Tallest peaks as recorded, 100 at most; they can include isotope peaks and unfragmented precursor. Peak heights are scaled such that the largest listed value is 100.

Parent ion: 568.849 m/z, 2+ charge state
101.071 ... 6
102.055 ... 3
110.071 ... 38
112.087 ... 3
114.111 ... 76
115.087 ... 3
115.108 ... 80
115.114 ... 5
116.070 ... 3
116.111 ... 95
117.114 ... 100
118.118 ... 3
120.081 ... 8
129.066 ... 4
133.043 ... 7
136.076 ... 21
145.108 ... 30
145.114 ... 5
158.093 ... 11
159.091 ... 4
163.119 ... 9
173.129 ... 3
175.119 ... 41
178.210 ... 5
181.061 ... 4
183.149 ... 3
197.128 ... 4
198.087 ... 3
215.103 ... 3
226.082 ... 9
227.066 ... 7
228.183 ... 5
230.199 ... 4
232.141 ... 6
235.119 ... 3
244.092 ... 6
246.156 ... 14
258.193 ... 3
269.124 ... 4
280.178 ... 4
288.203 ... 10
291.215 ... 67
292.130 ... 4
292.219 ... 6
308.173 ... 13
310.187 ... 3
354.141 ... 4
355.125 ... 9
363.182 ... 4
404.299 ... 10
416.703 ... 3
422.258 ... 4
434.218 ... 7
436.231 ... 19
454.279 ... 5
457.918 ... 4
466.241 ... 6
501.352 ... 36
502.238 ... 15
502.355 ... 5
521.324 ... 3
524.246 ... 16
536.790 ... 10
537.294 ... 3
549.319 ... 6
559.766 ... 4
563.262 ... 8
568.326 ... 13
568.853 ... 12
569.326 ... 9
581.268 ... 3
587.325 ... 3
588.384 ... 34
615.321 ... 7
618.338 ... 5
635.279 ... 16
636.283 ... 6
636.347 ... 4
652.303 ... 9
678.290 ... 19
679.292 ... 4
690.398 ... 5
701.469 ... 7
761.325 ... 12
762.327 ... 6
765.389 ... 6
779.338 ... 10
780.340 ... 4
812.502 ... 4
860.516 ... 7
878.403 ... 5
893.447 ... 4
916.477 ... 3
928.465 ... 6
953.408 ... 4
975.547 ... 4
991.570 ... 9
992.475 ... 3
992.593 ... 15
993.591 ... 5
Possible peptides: {"[+144.1021]-YQISPIK[+144.1021]": 0.99}
Modified residues: an iTRAQ 4-plex tag on the N-terminus and an iTRAQ 4-plex tag on K7
Chemical formula: C48[13C]6H89N11[15N]2O13
Theoretical neutral mass: 1135.6845 Da
Explained intensity: 55%
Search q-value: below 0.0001
Protein's organism: Mus musculus
Neutral mass: 1135.683 Da
Stretches of unproven order: none
Ion assignments: 117.114 tag reporter, 116.111 tag reporter, 115.108 tag reporter, 114.111 tag reporter, 291.215 y1, 501.352 y3, 588.384 y4, 145.108 cleaved tag, 136.076 Y immonium, 436.231 b2, 308.173 b1, 568.853 parent^2, 404.299 y2, 701.469 y5, 101.071 Q immonium, 292.219 y1 13C, 549.319 b3, 618.338 b4-H2O, 115.114 tag reporter, 502.355 y3 13C, 636.347 b4, 812.502 y6-NH3, 280.178 a1, 118.118 tag reporter 13C, 521.324 a3

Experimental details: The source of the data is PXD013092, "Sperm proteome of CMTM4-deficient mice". The biological source of the sample is Mus musculus. Cleaved with trypsin. Spectra from Q Exactive.